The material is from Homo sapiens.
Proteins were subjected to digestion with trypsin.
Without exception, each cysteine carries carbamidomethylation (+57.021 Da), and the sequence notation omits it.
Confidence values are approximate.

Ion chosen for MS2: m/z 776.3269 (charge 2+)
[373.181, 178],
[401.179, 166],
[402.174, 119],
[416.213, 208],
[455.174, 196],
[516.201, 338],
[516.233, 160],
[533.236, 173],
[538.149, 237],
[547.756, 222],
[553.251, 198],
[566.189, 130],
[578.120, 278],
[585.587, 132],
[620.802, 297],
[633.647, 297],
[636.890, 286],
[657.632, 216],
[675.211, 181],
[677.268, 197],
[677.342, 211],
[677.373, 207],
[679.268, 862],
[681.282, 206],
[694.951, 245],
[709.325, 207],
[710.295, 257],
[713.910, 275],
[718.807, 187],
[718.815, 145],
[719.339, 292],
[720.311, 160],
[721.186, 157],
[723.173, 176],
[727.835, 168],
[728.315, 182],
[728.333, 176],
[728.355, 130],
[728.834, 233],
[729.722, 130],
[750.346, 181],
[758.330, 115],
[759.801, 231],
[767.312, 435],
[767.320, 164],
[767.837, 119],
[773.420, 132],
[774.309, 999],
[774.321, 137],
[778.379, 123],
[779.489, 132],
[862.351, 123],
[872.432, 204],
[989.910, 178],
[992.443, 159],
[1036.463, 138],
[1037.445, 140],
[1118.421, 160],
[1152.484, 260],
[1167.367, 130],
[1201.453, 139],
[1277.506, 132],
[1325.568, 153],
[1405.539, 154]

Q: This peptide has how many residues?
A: The peptide is 12 residues long.

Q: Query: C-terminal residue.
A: K, lysine.

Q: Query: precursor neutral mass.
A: Subtract 1.00728 from the m/z and multiply the result by 2: 1550.639 Da.

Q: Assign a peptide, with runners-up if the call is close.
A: {"DREDYVPY[Phospho]TGEK": 0.98}

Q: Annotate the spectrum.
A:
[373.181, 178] a3,
[401.179, 166] b3,
[402.174, 119] ?,
[416.213, 208] y4-H2O,
[455.174, 196] ?,
[516.201, 338] b4,
[516.233, 160] ?,
[533.236, 173] ?,
[538.149, 237] ?,
[547.756, 222] ?,
[553.251, 198] ?,
[566.189, 130] ?,
[578.120, 278] ?,
[585.587, 132] ?,
[620.802, 297] ?,
[633.647, 297] ?,
[636.890, 286] ?,
[657.632, 216] ?,
[675.211, 181] ?,
[677.268, 197] y5,
[677.342, 211] ?,
[677.373, 207] ?,
[679.268, 862] b5,
[681.282, 206] ?,
[694.951, 245] ?,
[709.325, 207] ?,
[710.295, 257] y11-NH3++,
[713.910, 275] ?,
[718.807, 187] y11++,
[718.815, 145] ?,
[719.339, 292] ?,
[720.311, 160] ?,
[721.186, 157] ?,
[723.173, 176] ?,
[727.835, 168] ?,
[728.315, 182] ?,
[728.333, 176] ?,
[728.355, 130] ?,
[728.834, 233] ?,
[729.722, 130] ?,
[750.346, 181] ?,
[758.330, 115] ?,
[759.801, 231] ?,
[767.312, 435] ?,
[767.320, 164] parent-H2O++,
[767.837, 119] ?,
[773.420, 132] ?,
[774.309, 999] y6,
[774.321, 137] ?,
[778.379, 123] ?,
[779.489, 132] ?,
[862.351, 123] ?,
[872.432, 204] ?,
[989.910, 178] ?,
[992.443, 159] ?,
[1036.463, 138] ?,
[1037.445, 140] ?,
[1118.421, 160] b8,
[1152.484, 260] ?,
[1167.367, 130] ?,
[1201.453, 139] b9-H2O,
[1277.506, 132] ?,
[1325.568, 153] ?,
[1405.539, 154] b11

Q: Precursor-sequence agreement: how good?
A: The error is +6.6 ppm relative to the theoretical m/z of 776.3218.

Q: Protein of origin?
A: Tropomodulin-3 (TMOD3, Q9NYL9), residues 82 to 93.

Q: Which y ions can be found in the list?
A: y5, y6 and y11.